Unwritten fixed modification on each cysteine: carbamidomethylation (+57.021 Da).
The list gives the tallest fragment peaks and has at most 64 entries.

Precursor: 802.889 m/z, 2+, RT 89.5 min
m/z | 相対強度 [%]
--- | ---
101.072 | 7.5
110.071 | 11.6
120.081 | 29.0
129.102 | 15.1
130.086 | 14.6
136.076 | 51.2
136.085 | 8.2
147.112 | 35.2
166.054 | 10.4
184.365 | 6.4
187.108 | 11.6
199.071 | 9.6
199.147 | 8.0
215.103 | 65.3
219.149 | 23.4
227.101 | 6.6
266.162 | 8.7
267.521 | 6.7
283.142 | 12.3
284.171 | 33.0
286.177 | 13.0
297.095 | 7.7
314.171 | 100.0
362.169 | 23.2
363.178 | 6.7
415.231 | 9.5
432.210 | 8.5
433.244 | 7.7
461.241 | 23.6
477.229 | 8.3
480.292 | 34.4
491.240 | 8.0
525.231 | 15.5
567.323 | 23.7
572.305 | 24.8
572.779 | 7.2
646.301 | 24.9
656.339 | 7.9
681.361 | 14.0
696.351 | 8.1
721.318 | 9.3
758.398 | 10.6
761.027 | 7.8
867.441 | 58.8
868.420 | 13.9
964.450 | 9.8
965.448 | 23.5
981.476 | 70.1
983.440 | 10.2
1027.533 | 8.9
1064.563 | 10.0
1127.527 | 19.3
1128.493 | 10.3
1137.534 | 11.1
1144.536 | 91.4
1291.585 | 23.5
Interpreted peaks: y1 +K = 147.112, y2 +H = 284.171, y4 +PV = 480.292, y5 +S = 567.323, y6 +N = 681.361, y8 +GE = 867.441, y9 +N = 981.476, y9^2 = 491.240, y10 +Y = 1144.536, y10^2 = 572.779, y11 +F = 1291.585, y11^2 = 646.301, b2 +VD = 215.103, b3 +V = 314.171, b4 +F = 461.241, y1-H2O = 129.102, y1-NH3 = 130.086, y2-H2O = 266.162, y9-NH3 = 964.450, y10-NH3 = 1127.527, b6-NH3 = 721.318, a2 = 187.108, a3 = 286.177, a4 = 433.244, int DVF = 362.169, int DVFY = 525.231, immonium H = 110.071, immonium F = 120.081, immonium Y = 136.076
Assignment: VDVFYNGENSPVHK (confidence 99%)
Intensity explained: 75%
Protein's organism: Homo sapiens
Measured neutral mass: 1603.763 Da
Order taken from the database: V1-D2, G7-E8, P11-V12

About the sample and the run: Source species: Homo sapiens. Recorded for this sample: material: colorectal tissue, microdissected cells (FFPE); clinical group: adenoma. The peptides result from digestion with trypsin. The peptide ions were fragmented by HCD.